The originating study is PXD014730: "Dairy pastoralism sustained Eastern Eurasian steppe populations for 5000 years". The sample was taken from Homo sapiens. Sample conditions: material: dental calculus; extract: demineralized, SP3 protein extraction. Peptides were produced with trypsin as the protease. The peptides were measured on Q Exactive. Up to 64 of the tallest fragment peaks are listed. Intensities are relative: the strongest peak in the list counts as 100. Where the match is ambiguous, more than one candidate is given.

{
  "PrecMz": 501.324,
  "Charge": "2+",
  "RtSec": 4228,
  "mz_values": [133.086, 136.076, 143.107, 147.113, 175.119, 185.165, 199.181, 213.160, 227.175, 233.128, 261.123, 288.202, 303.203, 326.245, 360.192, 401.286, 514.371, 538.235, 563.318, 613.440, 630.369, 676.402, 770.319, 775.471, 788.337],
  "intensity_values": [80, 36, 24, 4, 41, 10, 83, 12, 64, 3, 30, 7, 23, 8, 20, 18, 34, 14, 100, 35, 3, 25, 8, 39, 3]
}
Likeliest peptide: ILVLPYVGK [99%]
Modifications: none | Elemental formula: C50H84N10O11 | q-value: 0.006 | Source protein: Serpin B6 (SERPINB6, P35237) | Residues: 218-226 | Order not shown by the fragments: P5-Y6, V7-G8
Peak assignments: 136.076 -> immonium Y, 147.113 -> y1, 185.165 -> internal LV-CO, 199.181 -> a2, 213.160 -> internal LV, 227.175 -> b2, 233.128 -> internal PY-CO, 261.123 -> internal PY, 303.203 -> y3, 326.245 -> b3, 360.192 -> internal PYV, 563.318 -> y5, 676.402 -> y6, 775.471 -> y7